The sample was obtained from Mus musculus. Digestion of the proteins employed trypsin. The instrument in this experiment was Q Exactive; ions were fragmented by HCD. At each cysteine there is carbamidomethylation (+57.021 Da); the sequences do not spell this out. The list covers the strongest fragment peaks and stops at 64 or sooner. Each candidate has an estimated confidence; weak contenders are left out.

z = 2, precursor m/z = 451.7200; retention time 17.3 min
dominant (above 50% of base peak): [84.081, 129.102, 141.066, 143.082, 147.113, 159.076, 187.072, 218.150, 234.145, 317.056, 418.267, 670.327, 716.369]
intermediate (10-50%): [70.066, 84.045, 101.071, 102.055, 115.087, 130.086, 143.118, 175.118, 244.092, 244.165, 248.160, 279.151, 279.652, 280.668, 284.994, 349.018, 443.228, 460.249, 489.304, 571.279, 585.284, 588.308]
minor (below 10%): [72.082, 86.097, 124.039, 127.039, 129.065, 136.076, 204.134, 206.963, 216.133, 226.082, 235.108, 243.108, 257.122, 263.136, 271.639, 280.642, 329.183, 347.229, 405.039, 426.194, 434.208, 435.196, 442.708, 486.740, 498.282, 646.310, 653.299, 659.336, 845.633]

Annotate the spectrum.
147.113: y1
218.150: y2
460.249: y4
588.308: y5
716.369: y7
187.072: b2
244.092: b3
129.102: y1-H2O
130.086: y1-NH3
329.183: y3-NH3
443.228: y4-NH3
571.279: y5-NH3
226.082: b3-H2O
159.076: a2
442.708: precursor-H2O++
257.122: int GAQ
84.045: imm E-H2O
84.081: imm K-NH3
101.071: imm Q
102.055: imm E

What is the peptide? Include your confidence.
GEGAQNQAK
Certainty: 99%